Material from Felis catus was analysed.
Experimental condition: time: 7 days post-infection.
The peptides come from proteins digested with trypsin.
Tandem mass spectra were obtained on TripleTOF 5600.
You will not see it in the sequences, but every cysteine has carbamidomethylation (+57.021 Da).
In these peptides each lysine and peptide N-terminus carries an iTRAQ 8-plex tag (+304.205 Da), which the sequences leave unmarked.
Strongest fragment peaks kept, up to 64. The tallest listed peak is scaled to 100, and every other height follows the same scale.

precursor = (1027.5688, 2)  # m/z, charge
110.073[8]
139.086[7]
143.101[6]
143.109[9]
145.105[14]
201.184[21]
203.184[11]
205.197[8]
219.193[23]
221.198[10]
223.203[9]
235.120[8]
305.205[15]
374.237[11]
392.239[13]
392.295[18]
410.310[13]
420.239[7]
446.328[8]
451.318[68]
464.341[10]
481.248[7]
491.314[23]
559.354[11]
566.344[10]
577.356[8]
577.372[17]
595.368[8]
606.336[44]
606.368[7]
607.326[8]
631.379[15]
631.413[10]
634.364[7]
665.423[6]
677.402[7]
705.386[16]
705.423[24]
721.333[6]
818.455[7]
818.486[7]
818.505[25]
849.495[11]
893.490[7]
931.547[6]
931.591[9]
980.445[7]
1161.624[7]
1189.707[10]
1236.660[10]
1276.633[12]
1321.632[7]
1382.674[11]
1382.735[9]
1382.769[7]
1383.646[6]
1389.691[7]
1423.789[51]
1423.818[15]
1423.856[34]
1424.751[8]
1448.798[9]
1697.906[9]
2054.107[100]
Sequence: SVDVILDDDLVDK
ID confidence: 99%
Modified residues: only the fixed ones; Formula: C76[13C]14H152N20[15N]2O31; Share of listed intensity explained: 24%; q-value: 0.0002; Protein's organism: Felis catus; Measured neutral mass: 2053.123 Da
Identified fragments: y1 451.318 | y2 566.344 | y3 665.423 | y8 1236.660 | y10 1448.798 | b1 392.239 | b2 491.314 | b3 606.336 | b5 818.486 | b6 931.591 | b8 1161.624 | b9 1276.633